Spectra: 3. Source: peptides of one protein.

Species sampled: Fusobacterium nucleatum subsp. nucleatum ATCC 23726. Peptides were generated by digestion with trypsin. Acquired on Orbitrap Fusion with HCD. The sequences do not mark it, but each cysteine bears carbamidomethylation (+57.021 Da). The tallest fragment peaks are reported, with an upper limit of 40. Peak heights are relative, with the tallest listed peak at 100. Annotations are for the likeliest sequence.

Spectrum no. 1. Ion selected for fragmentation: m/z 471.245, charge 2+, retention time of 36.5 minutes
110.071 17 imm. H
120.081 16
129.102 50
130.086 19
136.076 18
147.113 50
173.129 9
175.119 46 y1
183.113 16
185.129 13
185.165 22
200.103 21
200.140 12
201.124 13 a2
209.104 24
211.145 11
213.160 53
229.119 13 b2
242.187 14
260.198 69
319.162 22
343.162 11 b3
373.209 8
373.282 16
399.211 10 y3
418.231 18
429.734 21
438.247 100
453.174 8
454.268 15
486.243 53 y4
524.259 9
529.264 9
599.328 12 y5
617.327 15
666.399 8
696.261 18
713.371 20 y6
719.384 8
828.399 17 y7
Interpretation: LDNISSHR (confidence 0.99)

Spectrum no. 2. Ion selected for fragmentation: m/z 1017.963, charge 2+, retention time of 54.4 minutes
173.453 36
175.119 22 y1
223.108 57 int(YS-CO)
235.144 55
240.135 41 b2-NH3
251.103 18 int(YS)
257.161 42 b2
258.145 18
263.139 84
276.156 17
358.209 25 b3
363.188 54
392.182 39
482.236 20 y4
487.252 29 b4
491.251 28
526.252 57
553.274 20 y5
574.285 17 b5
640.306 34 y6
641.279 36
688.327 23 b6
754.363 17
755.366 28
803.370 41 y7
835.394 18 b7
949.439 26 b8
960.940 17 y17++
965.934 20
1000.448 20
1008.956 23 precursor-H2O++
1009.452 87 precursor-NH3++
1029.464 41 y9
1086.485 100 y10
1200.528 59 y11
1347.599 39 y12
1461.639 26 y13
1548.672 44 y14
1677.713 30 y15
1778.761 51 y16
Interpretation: NK(me)TESNFNGPEYSASYGR (confidence 0.90)

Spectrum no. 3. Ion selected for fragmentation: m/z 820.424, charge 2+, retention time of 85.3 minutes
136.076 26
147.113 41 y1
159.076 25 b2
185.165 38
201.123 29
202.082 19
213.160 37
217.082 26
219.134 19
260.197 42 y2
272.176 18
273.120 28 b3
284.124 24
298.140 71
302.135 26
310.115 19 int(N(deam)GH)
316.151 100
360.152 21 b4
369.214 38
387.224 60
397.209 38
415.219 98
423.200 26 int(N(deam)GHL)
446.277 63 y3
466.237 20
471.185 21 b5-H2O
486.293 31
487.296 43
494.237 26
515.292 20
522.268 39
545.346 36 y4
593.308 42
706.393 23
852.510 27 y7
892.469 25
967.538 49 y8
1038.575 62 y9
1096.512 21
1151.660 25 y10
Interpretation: TGNSELAN(deam)GHLVWLK (confidence 0.99)

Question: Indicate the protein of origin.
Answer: Outer membrane autotransporter barrel domain protein (HMPREF0397_1639, D5REK4).